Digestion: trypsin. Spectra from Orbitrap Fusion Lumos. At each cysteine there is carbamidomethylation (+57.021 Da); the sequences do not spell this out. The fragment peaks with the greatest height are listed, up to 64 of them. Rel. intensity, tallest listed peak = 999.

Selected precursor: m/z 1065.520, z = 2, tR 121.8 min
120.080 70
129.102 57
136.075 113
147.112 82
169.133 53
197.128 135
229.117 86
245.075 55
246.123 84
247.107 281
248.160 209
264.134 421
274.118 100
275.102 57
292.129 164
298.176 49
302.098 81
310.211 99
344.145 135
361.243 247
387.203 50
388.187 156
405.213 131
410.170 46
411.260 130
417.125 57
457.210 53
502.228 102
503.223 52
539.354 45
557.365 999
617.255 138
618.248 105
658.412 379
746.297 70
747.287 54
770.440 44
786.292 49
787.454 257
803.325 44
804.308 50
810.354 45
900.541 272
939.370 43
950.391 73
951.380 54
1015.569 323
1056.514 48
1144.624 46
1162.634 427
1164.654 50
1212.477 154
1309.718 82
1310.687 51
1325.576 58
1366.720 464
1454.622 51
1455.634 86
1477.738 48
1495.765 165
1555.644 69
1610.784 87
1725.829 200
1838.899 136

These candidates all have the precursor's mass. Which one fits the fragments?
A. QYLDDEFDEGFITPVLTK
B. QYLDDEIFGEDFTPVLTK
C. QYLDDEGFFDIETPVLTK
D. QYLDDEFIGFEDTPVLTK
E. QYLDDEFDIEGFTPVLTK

Candidate C, QYLDDEGFFDIETPVLTK.

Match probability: 99%
Fragment matches:
* 120.080 = F immonium
* 129.102 = y1-H2O
* 136.075 = Y immonium
* 147.112 = y1
* 169.133 = int PV-CO
* 197.128 = int PV
* 229.117 = int LD
* 245.075 = int DE
* 248.160 = y2
* 264.134 = a2
* 274.118 = b2-H2O
* 275.102 = b2-NH3
* 292.129 = b2
* 298.176 = int TPV
* 302.098 = int DEG
* 310.211 = int PVL
* 344.145 = int LDD
* 361.243 = y3
* 387.203 = b3-H2O
* 388.187 = b3-NH3
* 405.213 = b3
* 410.170 = int FFD
* 411.260 = int TPVL
* 417.125 = int DDEG
* 502.228 = b4-H2O
* 539.354 = y5-H2O
* 557.365 = y5
* 617.255 = b5-H2O
* 658.412 = y6
* 746.297 = b6-H2O
* 747.287 = b6-NH3
* 787.454 = y7
* 803.325 = b7-H2O
* 804.308 = b7-NH3
* 900.541 = y8
* 950.391 = b8-H2O
* 951.380 = b8-NH3
* 1015.569 = y9
* 1056.514 = p-H2O++
* 1144.624 = y10-H2O
* 1162.634 = y10
* 1212.477 = b10-H2O
* 1325.576 = b11-H2O
* 1366.720 = y12
* 1495.765 = y13
* 1555.644 = b13-H2O
* 1610.784 = y14
* 1725.829 = y15
* 1838.899 = y16